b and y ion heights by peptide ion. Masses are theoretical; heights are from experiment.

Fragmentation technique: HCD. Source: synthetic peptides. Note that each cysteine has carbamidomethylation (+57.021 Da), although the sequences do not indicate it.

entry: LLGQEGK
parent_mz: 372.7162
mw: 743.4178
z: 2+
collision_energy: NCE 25
MZ: [147.11,204.13,227.18,316.17,333.18,518.26,631.34]
int: [0.10,0.10,0.13,0.04,0.09,1.00,0.42]
assignment: ["y1","y2","b2","y6 2+","y3","y5","y6"]

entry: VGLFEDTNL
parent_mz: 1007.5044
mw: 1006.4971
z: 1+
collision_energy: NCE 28
MZ: [246.14,270.18,347.19,417.25,462.22,546.29,591.26,661.32,738.33,762.37,851.41,876.41,908.44]
int: [0.26,1.00,0.17,0.41,0.13,0.59,0.30,0.97,0.35,0.68,0.09,0.48,0.06]
assignment: ["y2","b3","y3","b4","y4","b5","y5","b6","y6","b7","y7","b8","y8"]

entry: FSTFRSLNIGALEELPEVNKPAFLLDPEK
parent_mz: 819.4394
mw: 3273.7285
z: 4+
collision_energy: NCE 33
MZ: [147.11,187.11,235.11,276.16,373.21,420.22,477.25,488.24,532.96,533.79,562.30,597.82,601.32,636.35,639.32,654.36,685.89,714.40,718.88,750.41,783.40,798.94,805.43,839.44,854.45,855.48,861.47,920.00,932.51,953.48,980.53,984.52,1002.53,1029.56,1041.06,1043.55,1066.57,1076.58,1105.09,1123.59,1123.59,1157.66,1194.63,1271.70,1307.71,1370.77,1436.75,1565.80,1596.86]
int: [0.13,0.02,0.05,0.03,0.77,0.01,0.06,0.14,0.14,0.04,0.11,0.23,0.06,0.05,0.05,0.07,0.07,0.05,0.08,0.07,0.07,1.00,0.02,0.07,0.02,0.21,0.05,0.12,0.03,0.35,0.03,0.22,0.03,0.41,0.07,0.04,0.14,0.03,0.07,0.12,0.12,0.07,0.27,0.13,0.06,0.06,0.03,0.04,0.12]
assignment: ["y1","y3 2+","b2","y2","y3","b7 2+","b8 2+","y4","y14 3+","b9 2+","b10 2+","b11 2+","y5","y11 2+","b5","b12 2+","y12 2+","y6","b13 2+","y13 2+","b14 2+","y14 2+","b22 3+","b7","b23 3+","y15 2+","y7","y16 2+","y8","b8","y26 3+","y17 2+","b18 2+","y9","y18 2+","b28 3+","b9","y19 2+","y20 2+","b10","b20 2+","y10","b11","y11","b12","y12","b13","b14","y14"]

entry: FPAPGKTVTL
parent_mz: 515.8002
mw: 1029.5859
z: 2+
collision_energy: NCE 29
MZ: [132.10,233.15,245.13,316.17,332.22,350.19,358.22,393.74,399.73,413.22,433.27,442.27,450.25,561.36,598.33,618.38,715.43,786.47,798.45,883.52,899.50]
int: [0.08,0.18,0.43,0.29,0.01,0.01,0.34,0.06,0.02,0.01,0.02,0.48,0.05,0.02,0.02,0.06,1.00,0.44,0.10,0.08,0.04]
assignment: ["y1","y2","b2","b3","y3","b7 2+","y7 2+","y8 2+","b8 2+","b4","y4","y9 2+","b9 2+","y5","b6","y6","y7","y8","b8","y9","b9"]

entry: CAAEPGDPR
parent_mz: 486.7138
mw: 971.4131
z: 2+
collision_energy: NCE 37
MZ: [175.12,232.08,271.14,272.17,303.11,387.20,432.15,444.22,541.27,670.32,741.35,812.39]
int: [0.09,0.17,0.01,1.00,0.24,0.01,0.02,0.01,0.08,0.01,0.04,0.01]
assignment: ["y1","b2","y5 2+","y2","b3","y3","b4","y4","y5","y6","y7","y8"]

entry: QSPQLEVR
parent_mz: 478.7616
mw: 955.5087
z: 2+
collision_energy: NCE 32
MZ: [175.12,216.10,274.19,313.15,371.22,403.23,414.73,516.31,644.37,741.43,828.46]
int: [0.11,0.09,0.29,0.05,0.54,0.19,0.01,0.37,0.25,1.00,0.07]
assignment: ["y1","b2","y2","b3","y6 2+","y3","y7 2+","y4","y5","y6","y7"]

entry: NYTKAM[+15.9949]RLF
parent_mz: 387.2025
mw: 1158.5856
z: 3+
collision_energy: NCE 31
MZ: [166.09,279.17,391.22,435.27,441.75,582.31,653.34,781.44]
int: [0.32,0.04,0.67,0.16,0.62,0.21,1.00,0.16]
assignment: ["y1","y2","y6 2+","y3","y7 2+","y4","y5","y6"]

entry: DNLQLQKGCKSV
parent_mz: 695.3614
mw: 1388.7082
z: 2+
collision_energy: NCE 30
MZ: [118.09,205.12,230.08,333.21,343.16,460.26,471.22,493.24,524.28,550.27,580.83,584.30,593.31,636.82,637.85,678.36,712.36,806.42,840.46,897.48,919.50,1047.56,1057.51,1160.65,1185.60]
int: [0.02,0.15,1.00,0.14,0.45,0.01,0.25,0.06,0.11,0.22,0.22,0.19,0.06,0.35,0.17,0.29,0.04,0.19,0.01,0.04,0.42,0.19,0.13,0.05,0.04]
assignment: ["y1","y2","b2","y3","b3","y8 2+","b4","y4","y9 2+","y5","y10 2+","b5","b10 2+","b11 2+","y11 2+","y6","b6","y7","b7","b8","y8","y9","b9","y10","b10"]

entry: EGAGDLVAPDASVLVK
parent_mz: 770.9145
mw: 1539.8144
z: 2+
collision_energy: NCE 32
MZ: [147.11,187.07,246.18,258.11,315.13,359.27,414.74,430.16,450.26,458.33,543.24,545.37,616.40,642.31,713.35,731.43,828.48,899.52,998.59,1083.50,1111.67,1182.56,1226.70,1283.72,1295.65]
int: [0.08,0.13,0.07,0.06,0.04,0.20,0.04,0.18,0.02,0.09,0.17,0.08,0.20,0.08,0.04,0.05,0.88,1.00,0.47,0.01,0.13,0.01,0.04,0.05,0.01]
assignment: ["y1","b2","y2","b3","b4","y3","y8 2+","b5","y9 2+","y4","b6","y5","y6","b7","b8","y7","y8","y9","y10","b12","y11","b13","y12","y13","b14"]

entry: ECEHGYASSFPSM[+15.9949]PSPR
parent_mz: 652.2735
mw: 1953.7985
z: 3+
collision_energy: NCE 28
MZ: [175.12,228.63,272.17,302.15,359.20,388.64,394.19,424.16,456.26,467.73,511.19,556.18,584.72,603.29,613.20,690.32,700.32,776.27,787.38,847.30,934.34,934.45,1021.37,1168.44]
int: [0.01,0.04,0.02,0.03,0.01,0.01,0.96,0.03,0.45,0.11,0.04,0.02,0.02,0.10,0.03,0.20,0.03,0.07,1.00,0.10,0.05,0.03,0.19,0.18]
assignment: ["y1","y4 2+","y2","y5 2+","y3","b6 2+","y7 2+","b7 2+","y4","y8 2+","b9 2+","b4","b10 2+","y5","b5","y6","y13 2+","b6","y7","b7","b8","y8","b9","b10"]

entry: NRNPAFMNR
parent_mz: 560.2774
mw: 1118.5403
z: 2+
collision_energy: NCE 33
MZ: [175.12,271.15,385.19,503.26,553.28,567.27,700.35,735.36,831.39,849.40,945.44]
int: [1.00,0.38,0.56,0.17,0.30,0.13,0.32,0.91,0.23,0.55,0.23]
assignment: ["y1","b2","b3","y8 2+","b5","y4","b6","y6","b7","y7","b8"]

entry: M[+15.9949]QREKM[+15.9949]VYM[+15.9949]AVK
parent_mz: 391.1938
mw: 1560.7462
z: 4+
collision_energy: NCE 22
MZ: [147.11,159.11,216.60,232.63,246.18,276.10,312.49,314.16,317.22,366.84,415.85,418.69,429.56,437.21,464.25,468.23,472.24,549.76,623.27,627.32,658.79,689.34,726.39]
int: [0.38,0.04,0.02,0.08,0.23,0.02,0.03,0.07,0.92,0.12,0.19,0.08,0.08,0.04,1.00,0.98,0.14,0.47,0.09,0.14,0.09,0.05,0.02]
assignment: ["y1","y3 2+","b3 2+","y4 2+","y2","b2","b7 3+","y5 2+","y3","b8 3+","b9 3+","b6 2+","y10 3+","y7 2+","y4","b7 2+","y11 3+","b8 2+","b9 2+","y5","b10 2+","b5","y6"]

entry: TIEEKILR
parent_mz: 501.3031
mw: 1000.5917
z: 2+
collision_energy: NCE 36
MZ: [175.12,215.14,265.19,288.20,329.72,344.18,394.24,401.29,450.78,529.38,658.42,787.47,900.55]
int: [0.20,0.19,0.01,0.09,0.01,0.02,0.02,0.14,0.05,0.24,0.30,1.00,0.02]
assignment: ["y1","b2","y4 2+","y2","y5 2+","b3","y6 2+","y3","y7 2+","y4","y5","y6","y7"]